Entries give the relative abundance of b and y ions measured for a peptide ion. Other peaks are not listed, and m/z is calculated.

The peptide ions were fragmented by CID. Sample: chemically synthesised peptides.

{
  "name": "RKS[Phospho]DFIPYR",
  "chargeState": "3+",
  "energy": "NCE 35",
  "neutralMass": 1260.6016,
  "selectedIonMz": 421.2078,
  "mz": [175.119, 218.121, 226.604, 274.663, 284.118, 285.203, 338.182, 348.197, 357.652, 405.711, 414.194, 435.235, 548.319, 567.229, 695.388, 714.297, 827.381],
  "rel": [40, 120, 10, 20, 90, 50, 40, 20, 70, 50, 100, 999, 80, 50, 60, 30, 20],
  "ann": ["y1", "y3(2+)", "b3(2+)", "y4(2+)", "b4(2+)", "b2", "y2", "y5(2+)", "b5(2+)", "y6(2+)", "b6(2+)", "y3", "y4", "b4", "y5", "b5", "b6"]
}

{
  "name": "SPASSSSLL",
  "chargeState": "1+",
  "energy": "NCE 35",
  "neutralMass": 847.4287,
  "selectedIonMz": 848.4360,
  "mz": [256.129, 332.218, 343.161, 419.250, 430.193, 506.282, 517.225, 593.314, 604.257, 664.351, 717.341, 761.404],
  "rel": [61, 10, 71, 20, 121, 91, 121, 484, 161, 242, 999, 71],
  "ann": ["b3", "y3", "b4", "y4", "b5", "y5", "b6", "y6", "b7", "y7", "b8", "y8"]
}

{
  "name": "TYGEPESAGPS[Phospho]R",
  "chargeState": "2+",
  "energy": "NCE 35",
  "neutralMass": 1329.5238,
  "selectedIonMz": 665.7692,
  "mz": [265.118, 322.140, 327.634, 342.117, 392.155, 439.170, 440.682, 451.182, 496.192, 505.203, 533.714, 548.235, 567.229, 615.245, 654.261, 677.278, 764.310, 783.303, 835.347, 880.356, 892.368, 1066.420, 1156.419],
  "rel": [260, 70, 20, 10, 20, 20, 110, 490, 150, 20, 70, 20, 100, 60, 80, 30, 50, 140, 100, 999, 30, 300, 20],
  "ann": ["b2", "b3", "y6(2+)", "y2", "y7(2+)", "y3", "y8(2+)", "b4", "y4", "y9(2+)", "y10(2+)", "b5", "y5", "y11(2+)", "y6", "b6", "b7", "y7", "b8", "y8", "b9", "y10", "b11"]
}

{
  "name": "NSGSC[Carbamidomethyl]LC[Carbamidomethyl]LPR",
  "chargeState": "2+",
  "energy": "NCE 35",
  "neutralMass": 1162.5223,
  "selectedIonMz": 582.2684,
  "mz": [175.119, 202.082, 259.104, 272.172, 329.689, 346.136, 385.256, 409.704, 453.220, 481.731, 506.166, 525.247, 545.286, 619.250, 658.370, 779.281, 818.401, 892.365, 905.433, 962.455, 989.418],
  "rel": [91, 204, 91, 999, 45, 204, 749, 68, 114, 295, 91, 568, 908, 182, 454, 182, 681, 431, 386, 863, 68],
  "ann": ["y1", "b2", "b3", "y2", "y5(2+)", "b4", "y3", "y6(2+)", "y7(2+)", "y8(2+)", "b5", "y9(2+)", "y4", "b6", "y5", "b7", "y6", "b8", "y7", "y8", "b9"]
}

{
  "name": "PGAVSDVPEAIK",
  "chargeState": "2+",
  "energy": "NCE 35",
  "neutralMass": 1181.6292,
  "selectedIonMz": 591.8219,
  "mz": [226.119, 260.197, 325.187, 331.234, 412.219, 460.277, 527.246, 557.329, 626.314, 656.398, 771.425, 852.410, 858.457, 923.447, 957.525, 1028.562, 1036.531, 1085.584],
  "rel": [250, 20, 200, 50, 60, 10, 190, 330, 80, 350, 270, 50, 999, 60, 210, 120, 80, 130],
  "ann": ["b3", "y2", "b4", "y3", "b5", "y4", "b6", "y5", "b7", "y6", "y7", "b9", "y8", "b10", "y9", "y10", "b11", "y11"]
}

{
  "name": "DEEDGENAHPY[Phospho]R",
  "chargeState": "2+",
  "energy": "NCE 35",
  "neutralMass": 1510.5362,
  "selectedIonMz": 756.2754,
  "mz": [245.077, 374.119, 418.149, 489.146, 499.178, 512.206, 515.201, 546.168, 569.719, 634.241, 652.260, 669.220, 675.210, 698.762, 723.297, 789.253, 837.340, 860.290, 997.349, 1023.404, 1138.431, 1337.432],
  "rel": [20, 20, 50, 40, 10, 320, 999, 10, 100, 100, 290, 30, 70, 190, 200, 10, 140, 80, 769, 100, 20, 20],
  "ann": ["b2", "b3", "y2", "b4", "b9(2+)", "y8(2+)", "y3", "b5", "y9(2+)", "y10(2+)", "y4", "b11(2+)", "b6", "y11(2+)", "y5", "b7", "y6", "b8", "b9", "y8", "y9", "b11"]
}

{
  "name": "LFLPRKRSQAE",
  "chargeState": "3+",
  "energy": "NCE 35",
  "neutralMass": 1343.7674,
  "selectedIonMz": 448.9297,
  "mz": [148.060, 261.160, 359.696, 374.244, 434.188, 437.746, 471.297, 486.273, 499.817, 542.815, 563.846, 590.289, 599.364, 616.349],
  "rel": [122, 92, 10, 31, 122, 194, 20, 133, 41, 999, 31, 71, 775, 500],
  "ann": ["y1", "b2", "y6(2+)", "b3", "y4", "y7(2+)", "b4", "y8(2+)", "b8(2+)", "y9(2+)", "b9(2+)", "y5", "b10(2+)", "y10(2+)"]
}

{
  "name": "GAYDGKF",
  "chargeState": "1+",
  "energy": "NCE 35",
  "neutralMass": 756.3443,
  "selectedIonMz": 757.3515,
  "mz": [292.129, 294.181, 351.203, 407.156, 464.178, 466.230, 592.273, 629.293, 700.330],
  "rel": [120, 220, 559, 480, 609, 340, 999, 380, 40],
  "ann": ["b3", "y2", "y3", "b4", "b5", "y4", "b6", "y5", "y6"]
}